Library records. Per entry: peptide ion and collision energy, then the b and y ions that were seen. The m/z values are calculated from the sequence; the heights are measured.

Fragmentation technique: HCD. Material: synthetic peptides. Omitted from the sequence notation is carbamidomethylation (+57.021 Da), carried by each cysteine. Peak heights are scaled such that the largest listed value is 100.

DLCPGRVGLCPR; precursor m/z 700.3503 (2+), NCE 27
  (229.118 2) "b2"
  (272.172 3) "y2"
  (389.149 4) "b3"
  (506.279 5) "y9++"
  (586.295 4) "y10++"
  (602.308 3) "y5"
  (642.837 100) "y11++"
  (968.498 1) "b9"
  (1128.529 4) "b10"

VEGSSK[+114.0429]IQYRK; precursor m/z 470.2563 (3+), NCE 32
  (147.113 3) "y1"
  (229.118 20) "b2"
  (286.140 1) "b3"
  (303.214 9) "y2"
  (466.277 17) "y3"
  (475.283 9) "y6++"
  (518.799 24) "y7++"
  (562.315 26) "y8++"
  (590.825 100) "y9++"
  (594.336 43) "y4"
  (655.347 51) "y10++"
  (707.420 33) "y5"
  (949.558 5) "y6"
  (1036.590 4) "y7"

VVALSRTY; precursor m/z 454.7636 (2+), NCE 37
  (182.081 1) "y1"
  (199.144 24) "b2"
  (270.181 4) "b3"
  (283.129 5) "y2"
  (439.230 2) "y3"
  (526.262 19) "y4"
  (639.346 20) "y5"
  (710.383 100) "y6"
  (809.452 13) "y7"